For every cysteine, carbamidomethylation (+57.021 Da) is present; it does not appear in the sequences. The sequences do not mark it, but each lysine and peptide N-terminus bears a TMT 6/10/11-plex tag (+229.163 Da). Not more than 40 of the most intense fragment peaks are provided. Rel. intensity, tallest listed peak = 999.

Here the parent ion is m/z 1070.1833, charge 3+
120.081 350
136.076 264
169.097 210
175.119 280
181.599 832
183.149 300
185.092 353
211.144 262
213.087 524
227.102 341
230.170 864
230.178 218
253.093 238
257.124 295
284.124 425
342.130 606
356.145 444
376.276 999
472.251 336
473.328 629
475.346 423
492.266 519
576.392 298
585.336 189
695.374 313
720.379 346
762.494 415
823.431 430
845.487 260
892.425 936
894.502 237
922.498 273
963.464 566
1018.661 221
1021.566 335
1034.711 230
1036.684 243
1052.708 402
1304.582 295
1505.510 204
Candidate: FDLDGDAPDEIATYMVEHDFILPAER
Confidence: 90%
Mods: only the fixed ones
Molecular formula: C141[13C]4H215N32[15N]O47S
Intensity explained: 39%
Bonds covered: 9 of 25
Neutral mass: 3207.528 Da
Order not shown by the fragments: F1-D2, L3-D4, G5-D6, P8-E10, I11-D19, F20-I21, P23-E25
Fragment annotation: 892.425 -> b6, 230.170 -> intact tag, 342.130 -> internal PDE, 963.464 -> b7, 492.266 -> b2, 284.124 -> internal DAP, 120.081 -> immonium F, 720.379 -> b4, 472.251 -> y4, 1304.582 -> b10, 175.119 -> y1, 136.076 -> immonium Y, 845.487 -> y7, 585.336 -> y5

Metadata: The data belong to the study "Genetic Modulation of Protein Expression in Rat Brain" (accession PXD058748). The sample under study is from Rattus norvegicus. Sample conditions: material: whole brain. Cleaved with trypsin. Instrument: Orbitrap Fusion (fragmentation by HCD).